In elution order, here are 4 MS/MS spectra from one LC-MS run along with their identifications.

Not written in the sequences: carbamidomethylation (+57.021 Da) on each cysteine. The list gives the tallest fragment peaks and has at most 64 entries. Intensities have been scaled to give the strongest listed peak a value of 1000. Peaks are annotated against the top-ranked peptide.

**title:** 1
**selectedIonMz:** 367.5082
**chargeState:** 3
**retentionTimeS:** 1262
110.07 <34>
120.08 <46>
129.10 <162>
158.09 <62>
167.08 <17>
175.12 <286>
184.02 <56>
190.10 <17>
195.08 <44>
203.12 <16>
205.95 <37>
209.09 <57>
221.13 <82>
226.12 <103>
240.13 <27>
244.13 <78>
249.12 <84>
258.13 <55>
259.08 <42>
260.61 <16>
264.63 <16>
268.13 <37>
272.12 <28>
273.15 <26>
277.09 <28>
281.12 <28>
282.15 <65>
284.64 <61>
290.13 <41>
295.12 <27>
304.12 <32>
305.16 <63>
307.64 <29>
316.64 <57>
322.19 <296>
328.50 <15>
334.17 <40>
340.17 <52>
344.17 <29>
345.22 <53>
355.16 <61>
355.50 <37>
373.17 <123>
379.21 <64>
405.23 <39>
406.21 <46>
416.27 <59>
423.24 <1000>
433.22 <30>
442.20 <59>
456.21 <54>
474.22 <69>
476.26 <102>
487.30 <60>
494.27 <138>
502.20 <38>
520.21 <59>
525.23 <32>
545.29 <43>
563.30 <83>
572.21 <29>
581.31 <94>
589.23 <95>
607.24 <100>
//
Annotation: {"Imm-F": 120.08, "y1-NH3": 158.09, "y1": 175.12, "y3-H2O^2+": 203.12, "int. TF-CO": 221.13, "b2-H2O": 226.12, "b2": 244.13, "int. TF": 249.12, "int. EM[Oxidation]-H2O": 259.08, "b4^2+": 260.61, "int. EM[Oxidation]": 277.09, "y5-H2O^2+": 282.15, "b5-H2O^2+": 295.12, "b5^2+": 304.12, "y2-NH3": 305.16, "y2": 322.19, "b3-H2O": 355.16, "b3": 373.17, "y3-H2O": 405.23, "y3-NH3": 406.21, "y3": 423.24, "b4-CH4SO": 456.21, "y4-H2O": 476.26, "y4": 494.27, "b4-H2O": 502.20, "b4": 520.21, "y5-H2O": 563.30, "y5": 581.31, "b5-H2O": 589.23, "b5": 607.24}
Leading candidate: DKEM[Oxidation]SATFR
Reliability: very strong, 99%
Theoretical neutral mass: 1099.4968 Da; Share of listed intensity explained: 69%; Source protein: Lysophosphatidic acid receptor 1 (LPAR1, Q92633); Neutral mass: 1099.503 Da

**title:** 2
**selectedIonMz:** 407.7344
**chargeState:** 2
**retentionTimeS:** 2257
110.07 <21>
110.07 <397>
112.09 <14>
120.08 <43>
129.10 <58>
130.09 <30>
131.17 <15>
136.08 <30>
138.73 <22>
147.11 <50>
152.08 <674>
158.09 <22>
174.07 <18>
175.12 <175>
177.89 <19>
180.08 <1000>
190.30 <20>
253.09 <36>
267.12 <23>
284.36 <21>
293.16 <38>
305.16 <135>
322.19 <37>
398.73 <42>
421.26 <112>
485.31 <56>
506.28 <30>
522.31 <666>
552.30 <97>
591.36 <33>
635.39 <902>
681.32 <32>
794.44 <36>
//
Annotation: {"Imm-H": 110.07, "Imm-R-NH3": 112.09, "Imm-F": 120.08, "a1": 152.08, "y1-NH3": 158.09, "y1": 175.12, "b1": 180.08, "b2": 293.16, "y2-NH3": 305.16, "y2": 322.19, "p-H2O^2+": 398.73, "y3": 421.26, "y4": 522.31, "y5": 635.39}
Leading candidate: [Acetyl]-HITVFR
Reliability: very strong, 99%
Theoretical neutral mass: 813.4497 Da; Share of listed intensity explained: 87%; Source protein: Lysophosphatidic acid receptor 1 (LPAR1, Q92633); Neutral mass: 813.454 Da

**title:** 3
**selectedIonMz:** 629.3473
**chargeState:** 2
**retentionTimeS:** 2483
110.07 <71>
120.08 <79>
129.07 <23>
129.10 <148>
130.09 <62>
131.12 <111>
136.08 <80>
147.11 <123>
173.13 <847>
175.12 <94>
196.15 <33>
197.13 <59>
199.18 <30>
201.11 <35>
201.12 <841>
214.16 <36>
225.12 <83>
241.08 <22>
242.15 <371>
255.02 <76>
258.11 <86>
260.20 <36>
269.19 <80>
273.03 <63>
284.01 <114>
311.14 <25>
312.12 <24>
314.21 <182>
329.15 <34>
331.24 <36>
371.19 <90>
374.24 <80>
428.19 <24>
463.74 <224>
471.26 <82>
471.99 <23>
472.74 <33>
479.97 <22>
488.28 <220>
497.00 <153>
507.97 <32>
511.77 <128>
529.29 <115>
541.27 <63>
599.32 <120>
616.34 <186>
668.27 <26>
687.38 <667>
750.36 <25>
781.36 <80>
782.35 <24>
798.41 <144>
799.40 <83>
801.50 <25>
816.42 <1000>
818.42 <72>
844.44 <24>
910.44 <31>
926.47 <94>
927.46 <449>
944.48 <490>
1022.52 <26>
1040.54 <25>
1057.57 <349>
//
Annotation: {"y1-H2O": 129.10, "y1-NH3": 130.09, "y1": 147.11, "a2": 173.13, "b2": 201.12, "int. LQ-CO": 214.16, "int. LQ": 242.15, "int. QE": 258.11, "y2": 260.20, "int. QEA-H2O": 311.14, "b3": 314.21, "int. QEA": 329.15, "int. LQE": 371.19, "y3": 374.24, "int. AQNN": 428.19, "y8-H2O^2+": 463.74, "y4-NH3": 471.26, "y8^2+": 472.74, "y4": 488.28, "y9^2+": 529.29, "y5-NH3": 599.32, "y5": 616.34, "y6": 687.38, "y7-H2O": 798.41, "y7-NH3": 799.40, "y7": 816.42, "y8-H2O": 926.47, "y8-NH3": 927.46, "y8": 944.48, "y9-NH3": 1040.54, "y9": 1057.57}
Leading candidate: SLLQEAQNNLK
Reliability: very strong, 99%
Theoretical neutral mass: 1256.6725 Da; Share of listed intensity explained: 80%; Source protein: Inositol-pentakisphosphate 2-kinase (IPPK, Q9H8X2); Neutral mass: 1256.680 Da

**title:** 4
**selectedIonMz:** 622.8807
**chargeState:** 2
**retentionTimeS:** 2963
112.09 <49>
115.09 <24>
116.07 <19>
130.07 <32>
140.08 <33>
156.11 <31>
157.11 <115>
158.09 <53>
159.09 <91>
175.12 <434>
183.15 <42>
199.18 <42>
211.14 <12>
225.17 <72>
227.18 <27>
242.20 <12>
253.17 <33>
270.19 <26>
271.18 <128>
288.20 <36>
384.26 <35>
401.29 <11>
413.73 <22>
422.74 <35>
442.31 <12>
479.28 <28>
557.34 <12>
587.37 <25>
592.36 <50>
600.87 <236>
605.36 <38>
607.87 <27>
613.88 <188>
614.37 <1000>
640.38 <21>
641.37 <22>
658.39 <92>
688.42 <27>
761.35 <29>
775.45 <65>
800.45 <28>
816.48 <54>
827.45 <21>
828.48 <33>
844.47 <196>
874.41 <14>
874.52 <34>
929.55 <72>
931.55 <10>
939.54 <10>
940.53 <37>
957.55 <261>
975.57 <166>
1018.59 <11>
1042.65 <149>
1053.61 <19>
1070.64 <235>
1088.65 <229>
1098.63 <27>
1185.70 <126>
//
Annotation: {"Imm-R-NH3": 112.09, "y1-H2O": 157.11, "y1-NH3": 158.09, "Imm-W": 159.09, "y1": 175.12, "int. LL-CO": 199.18, "int. LL": 227.18, "a2": 242.20, "b2-NH3": 253.17, "b2": 270.19, "y2-NH3": 271.18, "y2": 288.20, "y3-NH3": 384.26, "y3": 401.29, "b7-H2O^2+": 413.73, "b7^2+": 422.74, "b8^2+": 479.28, "b5": 557.34, "y4": 587.37, "p-H2O^2+": 613.88, "p-NH3^2+": 614.37, "b6-H2O": 640.38, "b6-NH3": 641.37, "b6": 658.39, "y5": 688.42, "y6": 775.45, "a7": 816.48, "b7-NH3": 827.45, "b7": 844.47, "y7": 874.52, "a8": 929.55, "b8-H2O": 939.54, "b8-NH3": 940.53, "b8": 957.55, "y8": 975.57, "a9": 1042.65, "b9-NH3": 1053.61, "b9": 1070.64, "y9": 1088.65}
Leading candidate: RLTVSTWLLR
Reliability: very strong, 99%
Theoretical neutral mass: 1243.7401 Da; Share of listed intensity explained: 82%; Source protein: Lysophosphatidic acid receptor 1 (LPAR1, Q92633); Neutral mass: 1243.747 Da

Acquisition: organism=Homo sapiens. The proteins underwent trypsin digestion. Method used for fragmentation: HCD.